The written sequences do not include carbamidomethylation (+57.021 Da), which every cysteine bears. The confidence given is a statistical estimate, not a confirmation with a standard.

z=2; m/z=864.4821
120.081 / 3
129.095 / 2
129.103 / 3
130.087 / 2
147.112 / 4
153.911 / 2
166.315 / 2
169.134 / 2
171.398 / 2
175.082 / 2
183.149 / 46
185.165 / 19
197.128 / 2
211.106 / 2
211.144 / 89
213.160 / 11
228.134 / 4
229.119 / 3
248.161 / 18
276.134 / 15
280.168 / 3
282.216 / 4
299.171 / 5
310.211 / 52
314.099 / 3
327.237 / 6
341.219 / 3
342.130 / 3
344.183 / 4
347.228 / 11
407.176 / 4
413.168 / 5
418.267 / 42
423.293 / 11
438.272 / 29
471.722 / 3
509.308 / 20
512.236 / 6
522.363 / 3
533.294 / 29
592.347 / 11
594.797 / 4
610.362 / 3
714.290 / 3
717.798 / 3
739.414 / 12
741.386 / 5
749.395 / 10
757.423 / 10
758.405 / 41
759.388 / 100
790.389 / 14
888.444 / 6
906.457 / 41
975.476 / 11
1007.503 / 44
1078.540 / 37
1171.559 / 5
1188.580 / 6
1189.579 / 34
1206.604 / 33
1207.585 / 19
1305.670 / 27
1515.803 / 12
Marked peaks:
147.112,y1
248.161,y2
347.228,y3
418.267,y4
533.294,y5
759.388,y7
906.457,y8
1007.503,y9
1078.540,y10
1206.604,y11
1305.670,y12
1515.803,y14
758.405,y14^2
213.160,b2
310.211,b3
423.293,b4
522.363,b5
129.103,y1-H2O
130.087,y1-NH3
888.444,y8-H2O
1188.580,y11-H2O
1189.579,y11-NH3
594.797,y11-H2O^2
749.395,y14-H2O^2
185.165,a2
282.216,a3
169.134,internal VP-CO
183.149,internal PL-CO
197.128,internal VP
211.144,internal PL
228.134,internal VQ
299.171,internal VQA
341.219,internal LVQ
342.130,internal PEN(+0.98)
413.168,internal PEN(+0.98)A
438.272,internal PLVQ
509.308,internal PLVQA
512.236,internal PEN(+0.98)AV
120.081,immonium F
Best candidate: LVPLVQATFPEN(+0.98)AVTK
Est. probability: 99%
Mods: deamidation on N12
Molecular formula: C80H130N18O24
Calculated mass: 1726.9505 Da
Mass error: -0.5 ppm
Explained intensity: 85%
Taxon: Homo sapiens
Neutral mass: 1726.950 Da

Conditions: The sample is from Homo sapiens. The proteins underwent trypsin digestion. The method of fragmentation was HCD.